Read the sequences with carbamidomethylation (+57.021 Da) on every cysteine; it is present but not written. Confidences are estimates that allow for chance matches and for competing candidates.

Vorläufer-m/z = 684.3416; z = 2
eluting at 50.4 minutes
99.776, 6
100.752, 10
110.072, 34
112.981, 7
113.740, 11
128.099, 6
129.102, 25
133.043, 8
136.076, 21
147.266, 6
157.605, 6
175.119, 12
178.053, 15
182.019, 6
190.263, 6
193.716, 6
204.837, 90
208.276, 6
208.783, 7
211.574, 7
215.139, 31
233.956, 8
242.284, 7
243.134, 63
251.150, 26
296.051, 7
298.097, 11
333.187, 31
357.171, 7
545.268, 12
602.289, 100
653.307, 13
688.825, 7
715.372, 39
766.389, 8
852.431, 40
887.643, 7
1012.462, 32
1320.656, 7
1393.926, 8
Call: LEICHLGPDSAR
Posterior probability: 99%
Other contenders: none found
Precursor error: +1.7 ppm
Explained intensity: 61%
Backbone bonds with an ion: 8 of 11
Observed mass: 1366.669 Da
Order not fixed by the main ion series: L1-E2, P8-D9, S10-A11
Matched peaks: 175.119 (y(1)) | 333.187 (y(3)) | 545.268 (y(5)) | 602.289 (y(6)) | 715.372 (y(7)) | 852.431 (y(8)) | 1012.462 (y(9)) | 243.134 (b(2)) | 653.307 (b(5)) | 766.389 (b(6)) | 215.139 (a(2)) | 251.150 (int(HL)) | 298.097 (int(CH)) | 110.072 (immonium H) | 133.043 (immonium C(cam))

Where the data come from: The peptides come from proteins digested with trypsin. MS used: Q Exactive.